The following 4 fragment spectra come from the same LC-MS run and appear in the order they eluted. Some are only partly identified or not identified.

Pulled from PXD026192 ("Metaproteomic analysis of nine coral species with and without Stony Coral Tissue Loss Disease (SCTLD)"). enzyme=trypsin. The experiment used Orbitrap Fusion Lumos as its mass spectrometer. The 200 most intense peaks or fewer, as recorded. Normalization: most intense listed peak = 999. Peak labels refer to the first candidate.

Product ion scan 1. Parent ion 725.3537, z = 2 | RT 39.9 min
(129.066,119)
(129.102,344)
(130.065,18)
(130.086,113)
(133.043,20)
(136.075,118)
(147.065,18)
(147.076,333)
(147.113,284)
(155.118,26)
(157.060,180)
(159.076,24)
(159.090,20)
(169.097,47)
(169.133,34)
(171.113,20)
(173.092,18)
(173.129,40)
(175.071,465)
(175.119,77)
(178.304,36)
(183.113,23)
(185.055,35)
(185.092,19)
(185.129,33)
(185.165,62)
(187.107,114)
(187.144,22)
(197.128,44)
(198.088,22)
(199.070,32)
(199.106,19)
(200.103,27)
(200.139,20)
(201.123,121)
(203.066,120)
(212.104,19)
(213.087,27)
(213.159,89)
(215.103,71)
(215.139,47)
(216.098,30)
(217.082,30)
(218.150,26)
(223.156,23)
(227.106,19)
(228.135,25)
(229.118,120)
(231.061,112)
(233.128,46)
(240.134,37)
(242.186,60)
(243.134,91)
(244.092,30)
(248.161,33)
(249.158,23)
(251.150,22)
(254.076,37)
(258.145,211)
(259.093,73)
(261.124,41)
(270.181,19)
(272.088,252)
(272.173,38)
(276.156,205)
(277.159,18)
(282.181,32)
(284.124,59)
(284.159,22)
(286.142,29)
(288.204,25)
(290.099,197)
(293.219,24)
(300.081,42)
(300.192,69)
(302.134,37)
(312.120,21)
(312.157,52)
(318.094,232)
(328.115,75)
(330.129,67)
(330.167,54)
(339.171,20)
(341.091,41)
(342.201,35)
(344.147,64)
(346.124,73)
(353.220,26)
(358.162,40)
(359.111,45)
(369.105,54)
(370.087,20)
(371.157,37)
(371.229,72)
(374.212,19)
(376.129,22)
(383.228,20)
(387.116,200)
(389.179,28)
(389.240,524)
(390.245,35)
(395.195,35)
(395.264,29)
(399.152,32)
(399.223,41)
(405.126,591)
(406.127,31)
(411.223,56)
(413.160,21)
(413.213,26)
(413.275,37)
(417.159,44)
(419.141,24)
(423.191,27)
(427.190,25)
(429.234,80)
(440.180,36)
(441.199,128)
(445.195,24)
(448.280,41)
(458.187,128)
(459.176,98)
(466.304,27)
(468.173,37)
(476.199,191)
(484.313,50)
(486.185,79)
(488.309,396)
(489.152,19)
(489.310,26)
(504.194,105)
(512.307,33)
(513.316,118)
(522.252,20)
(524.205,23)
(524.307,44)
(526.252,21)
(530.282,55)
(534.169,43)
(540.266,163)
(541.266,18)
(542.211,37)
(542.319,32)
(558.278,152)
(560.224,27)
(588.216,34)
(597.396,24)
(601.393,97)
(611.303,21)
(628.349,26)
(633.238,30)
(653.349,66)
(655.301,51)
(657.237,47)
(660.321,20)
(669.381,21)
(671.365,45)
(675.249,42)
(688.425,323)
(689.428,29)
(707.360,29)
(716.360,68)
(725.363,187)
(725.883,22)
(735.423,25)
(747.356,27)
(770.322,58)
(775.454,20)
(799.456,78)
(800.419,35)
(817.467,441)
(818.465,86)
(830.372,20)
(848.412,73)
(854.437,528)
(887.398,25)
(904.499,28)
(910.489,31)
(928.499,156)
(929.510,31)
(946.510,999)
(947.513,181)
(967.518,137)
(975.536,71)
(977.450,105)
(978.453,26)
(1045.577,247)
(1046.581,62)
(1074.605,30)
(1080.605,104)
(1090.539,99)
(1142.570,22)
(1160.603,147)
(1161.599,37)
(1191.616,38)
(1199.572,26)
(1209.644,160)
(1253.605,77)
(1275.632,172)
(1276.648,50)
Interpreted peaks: none made
First choice: not identified

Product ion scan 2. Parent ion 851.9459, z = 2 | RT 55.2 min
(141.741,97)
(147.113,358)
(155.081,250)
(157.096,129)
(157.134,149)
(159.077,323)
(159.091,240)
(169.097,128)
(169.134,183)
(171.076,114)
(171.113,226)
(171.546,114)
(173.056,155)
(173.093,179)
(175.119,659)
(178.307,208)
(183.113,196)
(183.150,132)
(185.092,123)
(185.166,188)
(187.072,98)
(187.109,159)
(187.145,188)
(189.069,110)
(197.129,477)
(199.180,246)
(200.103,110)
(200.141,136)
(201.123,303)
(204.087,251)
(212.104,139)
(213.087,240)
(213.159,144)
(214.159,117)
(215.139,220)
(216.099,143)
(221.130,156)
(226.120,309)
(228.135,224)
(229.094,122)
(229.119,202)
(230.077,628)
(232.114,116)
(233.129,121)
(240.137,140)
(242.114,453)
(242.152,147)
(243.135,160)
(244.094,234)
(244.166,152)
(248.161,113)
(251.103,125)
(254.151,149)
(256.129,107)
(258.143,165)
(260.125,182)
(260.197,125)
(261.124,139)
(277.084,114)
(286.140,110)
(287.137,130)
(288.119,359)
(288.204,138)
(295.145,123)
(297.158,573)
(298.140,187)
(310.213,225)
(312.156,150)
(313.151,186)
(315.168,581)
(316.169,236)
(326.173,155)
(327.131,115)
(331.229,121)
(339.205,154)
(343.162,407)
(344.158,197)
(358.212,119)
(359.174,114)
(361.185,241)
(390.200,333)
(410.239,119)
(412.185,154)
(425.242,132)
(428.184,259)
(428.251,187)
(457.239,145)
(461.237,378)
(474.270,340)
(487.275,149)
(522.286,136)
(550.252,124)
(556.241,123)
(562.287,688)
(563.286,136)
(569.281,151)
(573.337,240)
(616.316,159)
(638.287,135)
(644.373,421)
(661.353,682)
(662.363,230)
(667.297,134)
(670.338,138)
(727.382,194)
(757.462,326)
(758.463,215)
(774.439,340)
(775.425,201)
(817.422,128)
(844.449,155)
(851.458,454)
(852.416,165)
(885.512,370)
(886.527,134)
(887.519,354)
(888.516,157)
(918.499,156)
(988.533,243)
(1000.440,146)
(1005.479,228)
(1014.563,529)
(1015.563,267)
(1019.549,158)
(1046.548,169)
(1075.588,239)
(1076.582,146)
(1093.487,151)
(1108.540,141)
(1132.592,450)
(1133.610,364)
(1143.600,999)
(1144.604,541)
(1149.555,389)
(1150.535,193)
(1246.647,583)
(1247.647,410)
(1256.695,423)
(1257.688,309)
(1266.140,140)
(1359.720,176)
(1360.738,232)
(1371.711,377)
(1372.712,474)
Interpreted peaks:
147.11  y1+
173.06  b2+
229.09  NGG internal
230.08  b3+
244.09  GGE internal
258.14  y2-H2O+
286.14  DGL internal
287.14  TAGG internal
315.17  y3-H2O+
316.17  y3-H2O+ iso1
343.16  b4+
359.17  GGML internal
390.20  y4+
461.24  y5+
562.29  y6+
563.29  y6+ iso1
661.35  y7+
667.30  b8-NH3+
774.44  y8+
887.52  y9+
888.52  y9+ iso1
1075.59  y11+
1076.58  y11+ iso1
1132.59  y12+
1246.65  y13+
1247.65  y13+ iso1
1359.72  y14+
First choice: GDGLLNGGMLIVTAGGEK at M+1
ID confidence: 0.99

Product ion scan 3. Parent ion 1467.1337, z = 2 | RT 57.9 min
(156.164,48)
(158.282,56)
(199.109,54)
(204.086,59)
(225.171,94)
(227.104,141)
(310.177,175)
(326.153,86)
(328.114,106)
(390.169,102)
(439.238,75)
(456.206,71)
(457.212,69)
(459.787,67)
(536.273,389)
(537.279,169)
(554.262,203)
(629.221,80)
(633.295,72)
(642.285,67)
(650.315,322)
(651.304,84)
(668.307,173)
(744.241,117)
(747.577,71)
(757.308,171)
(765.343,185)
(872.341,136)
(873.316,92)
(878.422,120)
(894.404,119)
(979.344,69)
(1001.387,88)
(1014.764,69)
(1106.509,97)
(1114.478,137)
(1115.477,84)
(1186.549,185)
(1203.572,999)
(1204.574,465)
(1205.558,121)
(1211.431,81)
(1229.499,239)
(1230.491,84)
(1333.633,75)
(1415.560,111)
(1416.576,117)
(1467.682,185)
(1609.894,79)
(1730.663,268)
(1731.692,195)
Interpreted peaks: none made
First choice: none found

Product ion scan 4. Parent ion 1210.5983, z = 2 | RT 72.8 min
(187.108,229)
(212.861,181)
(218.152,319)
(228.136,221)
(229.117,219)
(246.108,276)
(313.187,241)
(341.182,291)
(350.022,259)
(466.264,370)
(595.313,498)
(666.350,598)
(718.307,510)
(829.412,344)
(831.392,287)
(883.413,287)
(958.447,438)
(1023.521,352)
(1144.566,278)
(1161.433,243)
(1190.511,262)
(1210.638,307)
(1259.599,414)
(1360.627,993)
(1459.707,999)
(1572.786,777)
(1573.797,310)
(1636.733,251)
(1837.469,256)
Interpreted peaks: none made
First choice: unknown